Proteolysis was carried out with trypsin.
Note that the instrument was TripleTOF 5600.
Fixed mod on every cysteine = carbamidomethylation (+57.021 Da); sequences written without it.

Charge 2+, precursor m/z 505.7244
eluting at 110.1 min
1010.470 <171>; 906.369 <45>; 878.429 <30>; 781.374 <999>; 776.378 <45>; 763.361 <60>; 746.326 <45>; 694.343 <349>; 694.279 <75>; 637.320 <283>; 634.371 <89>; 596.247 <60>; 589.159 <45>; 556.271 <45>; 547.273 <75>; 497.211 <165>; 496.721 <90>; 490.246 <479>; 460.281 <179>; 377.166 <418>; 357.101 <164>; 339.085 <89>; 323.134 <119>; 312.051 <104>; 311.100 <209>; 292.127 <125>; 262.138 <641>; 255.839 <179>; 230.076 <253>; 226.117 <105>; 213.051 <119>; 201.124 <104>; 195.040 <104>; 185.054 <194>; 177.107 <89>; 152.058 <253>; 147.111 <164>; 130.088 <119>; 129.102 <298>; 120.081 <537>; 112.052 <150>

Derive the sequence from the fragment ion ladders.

The 2+ precursor at m/z 505.7244 corresponds to a neutral mass of 1009.434 Da.

y ions read from the C-terminal end; the starting point is water plus a proton (19.018):
y1 147.111: +128.093 = K
y2 262.138: +115.027 = D
y3 377.166: +115.028 = D
y4 490.246: +113.080 = L/I
y5 637.320: +147.074 = F
y6 694.343: +57.023 = G
y7 781.374: +87.031 = S
From the final y ion to the full peptide (MH+): 229.07 = a mass that would fit D + N

From these steps alone: <gap 229.07>SGFLDDK. Mass does not tell L from I, so L stands for either.

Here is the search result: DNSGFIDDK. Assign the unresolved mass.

229.07 Da is DN, whose residues add up to 229.070.
The peptide's calculated mass is 1009.435 Da.

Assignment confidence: 99%
Assigned peaks: 781.374 y7 | 262.138 y2 | 120.081 immonium F | 490.246 y4 | 377.166 y3 | 694.343 y6 | 129.102 y1-H2O | 637.320 y5 | 230.076 b2 | 497.211 parent-NH3++ | 147.111 y1 | 357.101 b4-NH3 | 292.127 int. SGF | 130.088 y1-NH3 | 213.051 b2-NH3 | 496.721 parent-H2O++ | 763.361 y7-H2O